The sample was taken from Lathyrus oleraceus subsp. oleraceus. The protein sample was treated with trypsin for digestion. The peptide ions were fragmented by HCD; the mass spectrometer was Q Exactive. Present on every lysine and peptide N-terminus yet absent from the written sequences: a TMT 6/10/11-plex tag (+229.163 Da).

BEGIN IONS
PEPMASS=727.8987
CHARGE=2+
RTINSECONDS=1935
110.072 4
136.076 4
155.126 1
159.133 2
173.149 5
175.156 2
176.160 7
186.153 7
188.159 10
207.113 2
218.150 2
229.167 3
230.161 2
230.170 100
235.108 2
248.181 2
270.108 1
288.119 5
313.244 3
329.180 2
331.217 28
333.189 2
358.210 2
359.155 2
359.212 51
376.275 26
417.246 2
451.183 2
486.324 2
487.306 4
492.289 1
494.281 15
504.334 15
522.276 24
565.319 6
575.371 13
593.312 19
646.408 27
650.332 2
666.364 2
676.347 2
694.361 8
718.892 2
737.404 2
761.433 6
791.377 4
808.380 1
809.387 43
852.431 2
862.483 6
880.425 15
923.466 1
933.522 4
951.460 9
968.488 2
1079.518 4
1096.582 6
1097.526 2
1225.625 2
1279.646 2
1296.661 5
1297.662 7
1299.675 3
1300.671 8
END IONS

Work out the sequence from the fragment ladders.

The precursor ion (m/z 727.8987, charge 2+) has a neutral mass of 1453.783 Da.

y series, read from the C-terminus, beginning at water plus a proton (19.018):
y1 376.275: +357.257 = K(+229.16)
y2 504.334: +128.059 = Q
y3 575.371: +71.037 = A
y4 646.408: +71.037 = A
y5 761.433: +115.025 = D
y6 862.483: +101.050 = T
y7 933.522: +71.039 = A
y8 1096.582: +163.060 = Y
Whole peptide (MH+) minus the last y ion: 358.21 = E with the terminal +229.16

b series, read from the N-terminus, starting from a proton (1.007):
b1 359.212: +358.205 = E with the terminal +229.16
b2 522.276: +163.064 = Y
b3 593.312: +71.036 = A
b4 694.361: +101.049 = T
b5 809.387: +115.026 = D
b6 880.425: +71.038 = A
b7 951.460: +71.035 = A
b8 1079.518: +128.058 = Q
From the end of the b ladder to the whole peptide (MH+, less water): 357.26 = K(+229.16)

EYATDAAQK matches; calculated mass 1453.782 Da.

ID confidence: very strong
Labelled peaks: {"imm Y": 136.076, "internal-YA-CO": 207.113, "whole tag": 230.170, "internal-YA": 235.108, "internal-ATD-H2O": 270.108, "internal-ATD": 288.119, "a1+": 331.217, "internal-ATDA": 359.155, "b1+": 359.212, "y1+": 376.275, "internal-YATD": 451.183, "y2-H2O+": 486.324, "y2-NH3+": 487.306, "a2+": 494.281, "y2+": 504.334, "b2+": 522.276, "a3+": 565.319, "y3+": 575.371, "b3+": 593.312, "y4+": 646.408, "a4+": 666.364, "b4-H2O+": 676.347, "b4+": 694.361, "p-H2O++": 718.892, "y5+": 761.433, "b5-H2O+": 791.377, "b5+": 809.387, "a6+": 852.431, "y6+": 862.483, "b6+": 880.425, "a7+": 923.466, "y7+": 933.522, "b7+": 951.460, "b8+": 1079.518, "y8+": 1096.582}